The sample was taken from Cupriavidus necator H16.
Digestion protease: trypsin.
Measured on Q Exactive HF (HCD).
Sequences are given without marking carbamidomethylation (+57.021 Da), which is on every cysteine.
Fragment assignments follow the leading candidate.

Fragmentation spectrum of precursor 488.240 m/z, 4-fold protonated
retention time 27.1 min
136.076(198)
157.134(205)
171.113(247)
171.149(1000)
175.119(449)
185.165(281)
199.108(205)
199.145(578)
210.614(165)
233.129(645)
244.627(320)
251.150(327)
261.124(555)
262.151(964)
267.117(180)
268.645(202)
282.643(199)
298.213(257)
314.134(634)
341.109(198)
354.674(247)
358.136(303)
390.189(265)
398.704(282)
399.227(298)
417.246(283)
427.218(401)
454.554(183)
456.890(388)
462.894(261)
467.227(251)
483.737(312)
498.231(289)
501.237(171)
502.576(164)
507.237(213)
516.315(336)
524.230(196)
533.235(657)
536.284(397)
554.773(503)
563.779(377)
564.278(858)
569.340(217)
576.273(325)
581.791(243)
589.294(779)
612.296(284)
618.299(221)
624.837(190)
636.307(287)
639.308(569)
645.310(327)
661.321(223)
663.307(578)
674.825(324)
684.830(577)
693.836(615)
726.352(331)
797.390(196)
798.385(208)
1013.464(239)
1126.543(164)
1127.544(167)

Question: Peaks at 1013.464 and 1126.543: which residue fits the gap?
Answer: A residue mass of 113.084, that of leucine or isoleucine (L/I), matches the observed gap of 113.079.

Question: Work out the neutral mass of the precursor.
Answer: A neutral mass of 1948.931 Da follows from (m/z − 1.00728) × 4.

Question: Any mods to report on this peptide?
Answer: No reportable modification.

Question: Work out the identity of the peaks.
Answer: Imm-Y = 136.08, a(2) = 171.11, y(1) = 175.12, b(2) = 199.11, int. PY-CO = 233.13, y(4)^2 = 244.63, int. IH = 251.15, int. PY = 261.12, y(2) = 262.15, b(5)^2 = 282.64, b(3) = 314.13, y(6)-H2O^2 = 354.67, y(7)-H2O^2 = 390.19, a(4) = 399.23, b(4) = 427.22, b(12)^3 = 454.55, y(12)^3 = 462.89, int. TDIH = 467.23, prec-H2O^4 = 483.74, y(9)-H2O^2 = 498.23, y(9)^2 = 507.24, a(5) = 536.28, y(10)-H2O^2 = 554.77, y(10)^2 = 563.78, b(5) = 564.28, y(5) = 589.29, y(16)^3 = 618.30, y(11)-H2O^2 = 636.31, y(11)^2 = 645.31, int. PYLSEA = 661.32, y(12)-H2O^2 = 684.83, y(12)^2 = 693.84, y(6) = 726.35, y(7) = 797.39, y(9) = 1013.46, y(10) = 1126.54, y(10)+i = 1127.54

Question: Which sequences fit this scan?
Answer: PTDIHPYLSEAHTPESR
Confidence: 99%

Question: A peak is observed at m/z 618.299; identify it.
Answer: m/z 618.299 is identified as y(16)^3, representing the last 16 residues (TDIHPYLSEAHTPESR), charge 3+.

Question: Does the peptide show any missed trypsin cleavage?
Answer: No.

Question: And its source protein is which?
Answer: N5-carboxyaminoimidazole ribonucleotide synthase (purK, Q0KE51), residues 2 to 18.

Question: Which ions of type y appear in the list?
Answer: y1, y2, y4, y5, y6, y7, y9, y10, y11, y12 and y16.